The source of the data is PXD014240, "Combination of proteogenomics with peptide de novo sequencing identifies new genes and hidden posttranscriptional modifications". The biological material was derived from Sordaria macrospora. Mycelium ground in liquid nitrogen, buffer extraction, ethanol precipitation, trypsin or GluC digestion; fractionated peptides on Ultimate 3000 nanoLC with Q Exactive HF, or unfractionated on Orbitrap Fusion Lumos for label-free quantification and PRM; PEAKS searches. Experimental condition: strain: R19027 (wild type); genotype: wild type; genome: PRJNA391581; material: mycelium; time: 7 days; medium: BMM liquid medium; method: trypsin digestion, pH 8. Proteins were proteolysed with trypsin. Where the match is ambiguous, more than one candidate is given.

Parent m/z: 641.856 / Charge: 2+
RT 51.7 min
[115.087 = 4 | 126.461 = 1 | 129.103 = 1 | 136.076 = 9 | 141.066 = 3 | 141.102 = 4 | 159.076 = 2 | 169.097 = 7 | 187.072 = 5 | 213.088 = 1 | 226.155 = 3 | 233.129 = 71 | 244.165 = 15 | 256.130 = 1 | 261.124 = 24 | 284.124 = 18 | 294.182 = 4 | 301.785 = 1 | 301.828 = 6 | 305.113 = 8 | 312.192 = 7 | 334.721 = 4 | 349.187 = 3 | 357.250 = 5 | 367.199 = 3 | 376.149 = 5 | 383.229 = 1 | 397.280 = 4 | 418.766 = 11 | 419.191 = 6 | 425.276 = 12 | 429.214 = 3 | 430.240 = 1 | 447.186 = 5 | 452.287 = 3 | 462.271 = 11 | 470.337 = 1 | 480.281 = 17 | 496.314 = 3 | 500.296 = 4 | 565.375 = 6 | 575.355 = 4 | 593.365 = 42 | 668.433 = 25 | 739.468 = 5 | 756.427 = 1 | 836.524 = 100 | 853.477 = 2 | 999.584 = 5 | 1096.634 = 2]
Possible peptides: {"ADPYPAPTLIPK": 0.50, "ADPYPAPTIIPK": 0.50}
The sequence fits with Ile and with Leu.
Observed mass: 1281.697 Da
Interpreted peaks, assuming the first: y1-18 129.103; Y immonium 136.076; PA-28 internal 141.102; a2 159.076; PA internal 169.097; b2 187.072; DP internal 213.088; y2-18 226.155; PY-28 internal 233.129; y2 244.165; a3 256.130; PY internal 261.124; b3 284.124; PTL-18 internal 294.182; PTL internal 312.192; y6^2 334.721; y3 357.250; PAPT internal 367.199; DPY internal 376.149; APTL internal 383.229; y8^2 418.766; a4 419.191; PTLI internal 425.276; PYPA internal 429.214; b4 447.186; y4 470.337; PAPTL internal 480.281; y9^2 500.296; PAPTLI internal 593.365; y6 668.433; y7 739.468; y8 836.524; y9 999.584; y10 1096.634